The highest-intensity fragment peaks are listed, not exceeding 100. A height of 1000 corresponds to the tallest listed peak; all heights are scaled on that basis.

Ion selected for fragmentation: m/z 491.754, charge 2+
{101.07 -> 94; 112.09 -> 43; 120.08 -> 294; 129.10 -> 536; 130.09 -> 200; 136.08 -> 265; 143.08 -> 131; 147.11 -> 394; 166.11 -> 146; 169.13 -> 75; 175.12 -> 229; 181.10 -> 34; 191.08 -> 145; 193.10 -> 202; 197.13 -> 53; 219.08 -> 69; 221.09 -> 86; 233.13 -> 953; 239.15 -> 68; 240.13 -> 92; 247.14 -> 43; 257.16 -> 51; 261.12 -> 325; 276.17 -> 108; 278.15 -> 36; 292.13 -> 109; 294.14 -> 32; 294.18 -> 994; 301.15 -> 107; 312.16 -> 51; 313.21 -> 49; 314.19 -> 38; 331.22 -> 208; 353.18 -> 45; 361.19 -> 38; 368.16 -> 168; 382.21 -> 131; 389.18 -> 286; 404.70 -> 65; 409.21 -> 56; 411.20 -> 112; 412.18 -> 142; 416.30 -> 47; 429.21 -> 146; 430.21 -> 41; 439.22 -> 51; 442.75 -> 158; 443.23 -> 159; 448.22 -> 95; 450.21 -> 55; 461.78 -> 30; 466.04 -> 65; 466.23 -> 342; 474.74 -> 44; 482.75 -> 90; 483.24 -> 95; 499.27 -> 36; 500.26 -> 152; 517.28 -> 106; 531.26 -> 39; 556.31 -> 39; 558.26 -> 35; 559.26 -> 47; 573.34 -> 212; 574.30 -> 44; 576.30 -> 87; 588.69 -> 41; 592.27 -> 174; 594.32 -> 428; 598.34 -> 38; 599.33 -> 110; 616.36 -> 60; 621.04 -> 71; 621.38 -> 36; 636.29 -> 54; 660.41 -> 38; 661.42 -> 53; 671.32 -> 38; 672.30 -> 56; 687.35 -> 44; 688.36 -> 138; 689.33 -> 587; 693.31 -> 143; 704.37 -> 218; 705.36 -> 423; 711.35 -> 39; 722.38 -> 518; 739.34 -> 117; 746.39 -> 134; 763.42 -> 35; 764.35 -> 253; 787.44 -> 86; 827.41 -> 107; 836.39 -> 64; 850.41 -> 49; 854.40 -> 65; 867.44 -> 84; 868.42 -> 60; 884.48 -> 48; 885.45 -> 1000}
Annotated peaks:
  101.07 immonium Q
  120.08 immonium F
  129.10 y1-18
  130.09 y1-17
  136.08 immonium Y
  147.11 y1
  233.13 a2
  257.16 QK internal
  261.12 b2
  276.17 y2-18
  292.13 YQ internal
  294.18 y2
  301.15 KGD internal
  353.18 y6-17^2
  361.19 a3
  389.18 b3
  409.21 y3
  443.23 y7^2
  448.22 y4-18
  466.23 y4
  482.75 p-18^2
  483.24 p-17^2
  517.28 b4
  574.30 b5
  594.32 y5
  671.32 b6-18
  672.30 b6-17
  689.33 b6
  704.37 y6-18
  705.36 y6-17
  722.38 y6
  836.39 b7
  867.44 y7-18
  868.42 y7-17
  885.45 y7
Possible identities:
1. PYQKGDFK (very high)
Matched intensity: 62%; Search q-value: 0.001; From protein: Pyruvate, phosphate dikinase (Amuc_1974, B2UNS1); Species: Akkermansia muciniphila; Peptide ends: one end was not made by the enzyme

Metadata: The biological source of the sample is Akkermansia muciniphila ATCC BAA-835. Sample details: strain: MucT (ATCC BAA-835); material: cells; medium: basal medium; treatment: vehicle control; time: 21 h. The protease here was trypsin. Note that the data were acquired on Orbitrap Exploris 480 with HCD fragmentation.